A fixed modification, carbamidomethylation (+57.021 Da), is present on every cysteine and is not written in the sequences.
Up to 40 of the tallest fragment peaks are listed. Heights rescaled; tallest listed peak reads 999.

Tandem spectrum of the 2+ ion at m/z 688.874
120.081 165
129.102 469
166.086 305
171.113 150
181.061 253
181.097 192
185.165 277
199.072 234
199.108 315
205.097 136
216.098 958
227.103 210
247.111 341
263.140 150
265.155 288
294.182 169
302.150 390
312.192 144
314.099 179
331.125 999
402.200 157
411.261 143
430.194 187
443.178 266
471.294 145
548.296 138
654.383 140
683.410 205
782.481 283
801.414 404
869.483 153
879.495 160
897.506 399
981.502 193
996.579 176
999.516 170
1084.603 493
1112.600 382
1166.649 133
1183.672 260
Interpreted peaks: 166.086: y1 +F | 265.155: y2 +V | 216.098: b2 +SQ | 331.125: b3 +D | 430.194: b4 +V | 801.414: b7 +KKD | 999.516: b9 +PT | 1112.600: b10 +L | 199.072: b2-NH3 | 314.099: b3-NH3 | 981.502: b9-H2O | 402.200: a4 | 1084.603: a10 | 171.113: int(PT-CO) | 181.097: int(PT-H2O) | 199.108: int(PT) | 294.182: int(PTL-H2O) | 312.192: int(PTL) | 411.261: int(PTLV) | 471.294: int(DVKK) | 120.081: imm F
Best hit: SQDVKKDPTLVF, probability 99%
Modifications: none
Elemental formula: C62H101N15O20
Matched intensity: 58%
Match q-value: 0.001
Taxon: Caenorhabditis elegans

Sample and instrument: In terms of species, the sample is from Caenorhabditis elegans. Conditions of this sample: strain: syp-4::ha(ie29); gfp::cosa-1(meIs8); genotype: HA-tagged SYP-4, GFP-tagged COSA-1; material: meiotic nuclei from germline; time: young adult (48 hours after L1); medium: peptone-enriched nematode growth medium with E. coli OP50; treatment: bait: anti-HA antibody (SYP-4::HA); extract: anti-HA immunoprecipitation, in-gel digestion. Digestion enzyme: chymotrypsin.